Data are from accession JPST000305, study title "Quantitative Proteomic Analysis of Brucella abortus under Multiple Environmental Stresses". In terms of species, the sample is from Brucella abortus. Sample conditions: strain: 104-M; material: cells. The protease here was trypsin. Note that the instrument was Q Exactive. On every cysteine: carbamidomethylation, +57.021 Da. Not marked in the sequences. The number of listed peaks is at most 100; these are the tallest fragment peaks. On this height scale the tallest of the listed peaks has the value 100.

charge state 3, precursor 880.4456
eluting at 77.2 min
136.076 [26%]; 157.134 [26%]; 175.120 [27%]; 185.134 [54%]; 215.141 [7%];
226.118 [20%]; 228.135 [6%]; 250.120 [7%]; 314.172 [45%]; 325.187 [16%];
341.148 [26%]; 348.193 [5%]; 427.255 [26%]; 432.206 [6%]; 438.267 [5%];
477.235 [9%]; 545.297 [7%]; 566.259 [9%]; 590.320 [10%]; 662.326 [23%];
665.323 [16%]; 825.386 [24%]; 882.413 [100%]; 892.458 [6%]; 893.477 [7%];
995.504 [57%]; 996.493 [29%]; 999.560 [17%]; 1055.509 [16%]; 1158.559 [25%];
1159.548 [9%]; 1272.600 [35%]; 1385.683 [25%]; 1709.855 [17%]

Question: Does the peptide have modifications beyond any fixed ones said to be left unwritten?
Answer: No, nothing to report.

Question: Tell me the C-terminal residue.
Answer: Arginine, symbol R.

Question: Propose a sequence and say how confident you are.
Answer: ALELYPDQPQVLNYLGYSWVDR, 99%

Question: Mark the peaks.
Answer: 175.12 is y1+, 662.33 is y5+, 825.39 is y6+, 882.41 is y7+, 995.50 is y8+, 1158.56 is y9+, 1272.60 is y10+, 1385.68 is y11+, 1709.86 is y14+, 314.17 is b3+, 427.26 is b4+, 590.32 is b5+, 157.13 is a2+, 226.12 is int. QP, 228.14 is int. QV, 325.19 is int. PQV, 341.15 is int. PDQ, 566.26 is int. PDQPQ, 665.32 is int. PDQPQV, 136.08 is immonium Y

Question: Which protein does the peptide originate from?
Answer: TPR domain protein (BruAb1_0425, Q57EW3), residues 450 to 471.

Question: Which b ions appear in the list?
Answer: b3, b4 and b5.

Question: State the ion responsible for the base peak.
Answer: Peak m/z 882.413 -> y7+: the last 7 residues (GYSWVDR), charge 1+.